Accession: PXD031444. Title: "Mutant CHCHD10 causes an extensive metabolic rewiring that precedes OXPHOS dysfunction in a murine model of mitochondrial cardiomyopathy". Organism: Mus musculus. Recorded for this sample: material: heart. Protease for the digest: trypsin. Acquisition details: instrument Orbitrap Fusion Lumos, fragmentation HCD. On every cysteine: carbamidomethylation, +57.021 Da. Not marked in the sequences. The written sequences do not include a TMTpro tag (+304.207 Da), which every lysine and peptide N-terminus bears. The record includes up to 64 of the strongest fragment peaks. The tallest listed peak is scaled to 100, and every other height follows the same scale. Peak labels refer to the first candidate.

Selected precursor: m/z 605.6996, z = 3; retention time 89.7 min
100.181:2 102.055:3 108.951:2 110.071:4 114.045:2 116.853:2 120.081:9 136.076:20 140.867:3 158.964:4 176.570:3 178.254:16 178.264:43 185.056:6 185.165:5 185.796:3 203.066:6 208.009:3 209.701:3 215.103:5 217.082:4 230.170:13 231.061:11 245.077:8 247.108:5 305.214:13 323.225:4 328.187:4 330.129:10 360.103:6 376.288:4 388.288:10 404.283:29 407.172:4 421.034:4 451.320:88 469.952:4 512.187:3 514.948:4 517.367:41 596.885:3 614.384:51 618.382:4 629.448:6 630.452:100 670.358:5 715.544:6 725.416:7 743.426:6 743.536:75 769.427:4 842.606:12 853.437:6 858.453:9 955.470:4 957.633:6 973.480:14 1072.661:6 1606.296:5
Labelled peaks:
y1 +K 451.320
y2 +Y 614.384
y3 +E 743.426
y4 +D 858.453
y5 +D 973.480
b1 +V 404.283
b2 +L 517.367
b3 +L 630.452
b4 +L 743.536
b5 +V 842.606
b6 +D 957.633
b7 +D 1072.661
y3-H2O 725.416
y5-H2O 955.470
a1 376.288
a4 715.544
internal-DD-CO 203.066
internal-VD 215.103
internal-DE-CO 217.082
internal-DD 231.061
internal-DE 245.077
internal-LVD 328.187
internal-VDD 330.129
internal-DDE 360.103
immonium E 102.055
immonium Y 136.076
whole tag 305.214
Candidates: {"VLLLVDDEYK": "99%"}
Modifications: only the fixed ones; Chemical formula: C72[13C]14H141N13[15N]4O24; Explained intensity: 74%; Bonds covered: 9 of 9; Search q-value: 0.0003; Protein match: ER membrane protein complex subunit 1 (Emc1, Q8C7X2); Species: Mus musculus; Neutral mass: 1814.077 Da; Order not shown by the fragments: none